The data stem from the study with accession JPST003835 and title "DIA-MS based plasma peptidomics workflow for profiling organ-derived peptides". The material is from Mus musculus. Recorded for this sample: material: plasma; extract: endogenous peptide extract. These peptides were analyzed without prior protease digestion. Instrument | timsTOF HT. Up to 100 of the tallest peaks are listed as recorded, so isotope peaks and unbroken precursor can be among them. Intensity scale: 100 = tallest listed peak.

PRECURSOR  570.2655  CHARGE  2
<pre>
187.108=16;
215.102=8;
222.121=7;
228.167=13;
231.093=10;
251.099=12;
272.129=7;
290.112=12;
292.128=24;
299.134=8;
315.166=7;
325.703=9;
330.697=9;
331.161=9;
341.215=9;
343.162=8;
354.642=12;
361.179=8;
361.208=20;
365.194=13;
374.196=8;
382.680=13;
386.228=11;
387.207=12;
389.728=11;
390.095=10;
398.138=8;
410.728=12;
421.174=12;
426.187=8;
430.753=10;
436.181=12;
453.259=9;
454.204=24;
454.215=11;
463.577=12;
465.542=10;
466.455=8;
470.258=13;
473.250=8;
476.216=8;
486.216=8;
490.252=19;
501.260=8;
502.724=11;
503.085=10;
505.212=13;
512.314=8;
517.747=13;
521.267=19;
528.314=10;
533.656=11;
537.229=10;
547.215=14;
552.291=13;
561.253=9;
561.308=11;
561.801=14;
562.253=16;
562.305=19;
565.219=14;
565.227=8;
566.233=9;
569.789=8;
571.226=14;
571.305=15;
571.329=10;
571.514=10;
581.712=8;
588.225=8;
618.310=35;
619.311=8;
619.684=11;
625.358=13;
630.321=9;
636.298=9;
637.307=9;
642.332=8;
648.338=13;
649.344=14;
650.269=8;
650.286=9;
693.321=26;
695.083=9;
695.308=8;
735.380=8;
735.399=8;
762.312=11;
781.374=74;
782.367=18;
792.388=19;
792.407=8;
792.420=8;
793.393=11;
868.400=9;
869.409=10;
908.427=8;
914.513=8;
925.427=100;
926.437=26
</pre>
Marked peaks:
m/z 361.208: y3 +KVD
m/z 490.252: y4 +E
m/z 618.310: y5 +Q
m/z 781.374: y6 +Y
m/z 868.400: y7 +S
m/z 925.427: y8 +G
m/z 215.102: b2 +DV
m/z 272.129: b3 +G
m/z 650.286: b6 +SYQ
m/z 454.215: b8++ +EK
m/z 382.680: y6-NH3++
m/z 426.187: y7-NH3++
m/z 187.108: a2
m/z 561.253: parent-H2O++
m/z 421.174: YQE internal
m/z 436.181: GSYQ internal
m/z 619.311: y5 isotope
m/z 869.409: y7 isotope
m/z 926.437: y8 isotope
Proposed sequence: DVGSYQEKVD (prob. 0.99)
Modified residues: none | Elemental formula: C48H74N12O20 | Mass error: +1.9 ppm | Matched intensity: 31% | Species: Mus musculus | Neutral mass: 1138.516 Da | Residues whose order the peaks leave open: D1-V2, V9-D10